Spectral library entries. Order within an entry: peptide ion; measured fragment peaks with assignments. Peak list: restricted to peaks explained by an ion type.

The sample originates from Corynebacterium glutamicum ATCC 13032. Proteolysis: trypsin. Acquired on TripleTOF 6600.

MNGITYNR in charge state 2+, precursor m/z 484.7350
m_z:104.054 int:100 assignment:Imm-M
m_z:112.088 int:14 assignment:Imm-R-NH3
m_z:136.075 int:29 assignment:Imm-Y
m_z:158.094 int:21 assignment:y1-NH3
m_z:172.071 int:25 assignment:internal NG
m_z:175.120 int:61 assignment:y1
m_z:229.067 int:18 assignment:b2-NH3
m_z:237.124 int:37 assignment:internal TY-CO
m_z:246.092 int:28 assignment:b2
m_z:265.119 int:12 assignment:internal TY
m_z:272.138 int:42 assignment:y2-NH3
m_z:278.116 int:11 assignment:internal YN
m_z:285.156 int:21 assignment:internal NGI
m_z:286.085 int:11 assignment:b3-NH3
m_z:289.163 int:17 assignment:y2
m_z:303.114 int:22 assignment:b3
m_z:435.199 int:17 assignment:y3-NH3
m_z:452.232 int:25 assignment:y3
m_z:536.255 int:13 assignment:y4-NH3
m_z:553.272 int:91 assignment:y4
m_z:666.363 int:16 assignment:y5
m_z:723.382 int:56 assignment:y6
m_z:820.402 int:22 assignment:y7-NH3
m_z:837.421 int:42 assignment:y7
Probability: 99%

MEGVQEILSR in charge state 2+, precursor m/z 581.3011
m_z:101.071 int:13 assignment:Imm-Q
m_z:102.053 int:6 assignment:Imm-E
m_z:104.053 int:69 assignment:Imm-M
m_z:158.094 int:14 assignment:y1-NH3
m_z:169.062 int:6 assignment:internal EG-H2O
m_z:175.120 int:35 assignment:y1
m_z:187.072 int:13 assignment:internal EG
m_z:201.123 int:6 assignment:internal LS
m_z:233.095 int:70 assignment:a2
m_z:243.080 int:5 assignment:b2-H2O
m_z:245.125 int:27 assignment:y2-NH3
m_z:258.108 int:42 assignment:internal QE
m_z:261.091 int:57 assignment:b2
m_z:262.149 int:24 assignment:y2
m_z:285.156 int:24 assignment:internal GVQ
m_z:318.111 int:46 assignment:b3
m_z:358.207 int:14 assignment:y3-NH3
m_z:371.190 int:17 assignment:internal QEI
m_z:375.235 int:31 assignment:y3
m_z:414.200 int:20 assignment:internal EGVQ
m_z:471.295 int:8 assignment:y4-NH3
m_z:488.318 int:47 assignment:y4
m_z:599.345 int:11 assignment:y5-H2O
m_z:617.357 int:45 assignment:y5
m_z:727.410 int:15 assignment:y6-H2O
m_z:728.401 int:34 assignment:y6-NH3
m_z:745.417 int:73 assignment:y6
m_z:844.498 int:10 assignment:y7
m_z:884.494 int:7 assignment:y8-NH3
m_z:901.502 int:100 assignment:y8
m_z:1012.539 int:15 assignment:y9-H2O
m_z:1030.555 int:29 assignment:y9
Probability: 99%

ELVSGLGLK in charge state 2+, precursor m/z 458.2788
m_z:102.055 int:16 assignment:a1
m_z:147.115 int:38 assignment:y1
m_z:171.112 int:16 assignment:internal GL
m_z:215.140 int:100 assignment:a2
m_z:228.135 int:18 assignment:internal GLG
m_z:243.133 int:11 assignment:b2
m_z:260.195 int:25 assignment:y2
m_z:317.219 int:50 assignment:y3
m_z:324.189 int:9 assignment:b3-H2O
m_z:430.301 int:21 assignment:y4
m_z:487.326 int:32 assignment:y5
m_z:557.324 int:8 assignment:y6-NH3
m_z:574.364 int:98 assignment:y6
m_z:655.418 int:7 assignment:y7-H2O
m_z:673.425 int:39 assignment:y7
Probability: 99%